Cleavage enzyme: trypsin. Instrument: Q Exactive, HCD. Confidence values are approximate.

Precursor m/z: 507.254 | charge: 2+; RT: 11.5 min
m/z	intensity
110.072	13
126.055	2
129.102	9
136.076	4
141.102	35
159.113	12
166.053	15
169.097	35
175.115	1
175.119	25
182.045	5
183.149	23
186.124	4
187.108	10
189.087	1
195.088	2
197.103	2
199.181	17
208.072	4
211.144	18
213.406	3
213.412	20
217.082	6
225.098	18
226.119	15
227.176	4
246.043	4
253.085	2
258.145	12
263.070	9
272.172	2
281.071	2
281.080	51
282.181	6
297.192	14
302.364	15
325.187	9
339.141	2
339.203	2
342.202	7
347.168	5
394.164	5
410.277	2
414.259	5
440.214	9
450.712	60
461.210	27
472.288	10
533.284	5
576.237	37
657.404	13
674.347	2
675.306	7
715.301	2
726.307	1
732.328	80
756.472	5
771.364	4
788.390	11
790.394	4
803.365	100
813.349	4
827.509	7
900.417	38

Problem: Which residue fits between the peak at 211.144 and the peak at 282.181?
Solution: The residue matching the gap of 71.037 is alanine (A), residue mass 71.037.

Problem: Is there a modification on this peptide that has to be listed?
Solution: No, none to report.

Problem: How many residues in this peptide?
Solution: Residue count: 10.

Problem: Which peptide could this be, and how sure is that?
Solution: IPAGVDNGDR
Match confidence: confident, 99%

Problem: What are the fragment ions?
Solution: y1 at 175.119 | y3 at 347.168 | y4 at 461.210 | y5 at 576.237 | y6 at 675.306 | y7 at 732.328 | y8 at 803.365 | y9 at 900.417 | y9²⁺ at 450.712 | b2 at 211.144 | b3 at 282.181 | b4 at 339.203 | y7-NH3 at 715.301 | a2 at 183.149 | internal PA-CO at 141.102 | internal PA at 169.097 | internal PAG at 226.119 | internal PAGV at 325.187 | internal PAGVD at 440.214

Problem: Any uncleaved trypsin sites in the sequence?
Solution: Count: 0.

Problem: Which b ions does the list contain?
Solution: b2, b3 and b4.